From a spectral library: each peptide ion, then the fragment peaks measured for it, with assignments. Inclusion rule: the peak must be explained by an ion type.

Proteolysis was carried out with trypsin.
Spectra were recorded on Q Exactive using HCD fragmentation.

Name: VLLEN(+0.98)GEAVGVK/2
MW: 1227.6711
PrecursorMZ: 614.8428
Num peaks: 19
86.0970 999 imm. L/I
102.0552 68 imm. E
129.1022 223 y1-H2O
130.0862 88 y1-NH3
147.1127 252 y1
185.1646 742 a2
213.1595 763 b2
228.1336 45 int. AVG
256.1646 96 int. VGV
303.2027 112 y3
326.2428 94 b3
402.2697 42 y4
473.3067 50 y5
508.7648 46 y10++
659.3723 105 y7
774.3978 538 y8
885.4242 127 y9-H2O
903.4409 471 y9
1016.5249 464 y10
Estimated probability: 0.99